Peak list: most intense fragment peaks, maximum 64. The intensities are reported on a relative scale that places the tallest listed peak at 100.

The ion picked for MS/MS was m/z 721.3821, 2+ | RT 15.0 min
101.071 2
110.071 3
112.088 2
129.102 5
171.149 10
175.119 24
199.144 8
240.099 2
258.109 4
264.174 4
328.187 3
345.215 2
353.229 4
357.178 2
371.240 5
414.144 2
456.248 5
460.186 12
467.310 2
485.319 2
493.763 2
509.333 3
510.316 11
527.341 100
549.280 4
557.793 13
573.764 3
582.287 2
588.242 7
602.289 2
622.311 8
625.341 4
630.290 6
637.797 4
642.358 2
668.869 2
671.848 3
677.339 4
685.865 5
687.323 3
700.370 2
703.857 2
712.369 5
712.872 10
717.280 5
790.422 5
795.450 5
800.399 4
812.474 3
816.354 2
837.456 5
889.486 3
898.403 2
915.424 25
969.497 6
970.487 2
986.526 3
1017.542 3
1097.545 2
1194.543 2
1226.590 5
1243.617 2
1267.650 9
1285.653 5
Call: VVEQC[+71.0371]GLDPVRR - 90%
Elemental formula: C60H104N20O19S | Monoisotopic mass: 1440.7507 Da | Bond coverage: 9 of 11 | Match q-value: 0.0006 | Protein's organism: Akkermansia muciniphila
Assignments:
* 175.119 = y1
* 527.341 = y4
* 642.358 = y5
* 812.474 = y7
* 986.526 = y8
* 493.763 = y8^2
* 557.793 = y9^2
* 1243.617 = y10
* 622.311 = y10^2
* 671.848 = y11^2
* 199.144 = b2
* 328.187 = b3
* 456.248 = b4
* 630.290 = b5
* 687.323 = b6
* 800.399 = b7
* 915.424 = b8
* 1267.650 = b11
* 509.333 = y4-H2O
* 510.316 = y4-NH3
* 625.341 = y5-NH3
* 795.450 = y7-NH3
* 969.497 = y8-NH3
* 1097.545 = y9-NH3
* 549.280 = y9-NH3^2
* 1226.590 = y10-NH3
* 898.403 = b8-NH3
* 171.149 = a2
* 712.369 = precursor-H2O^2
* 712.872 = precursor-NH3^2
* 240.099 = internal EQ-H2O
* 258.109 = internal EQ
* 353.229 = internal PVR
* 357.178 = internal VEQ
* 460.186 = internal C[+71.0371]GLD
* 101.071 = imm. Q
* 112.088 = imm. R-NH3

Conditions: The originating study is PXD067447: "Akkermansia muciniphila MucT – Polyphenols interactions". The biological material was derived from Akkermansia muciniphila ATCC BAA-835. Experimental condition: strain: MucT (ATCC BAA-835); material: cells; medium: basal medium; treatment: vehicle control; time: 21 h. The digesting enzyme was trypsin. The spectra come from Orbitrap Exploris 480, and fragmentation was by HCD.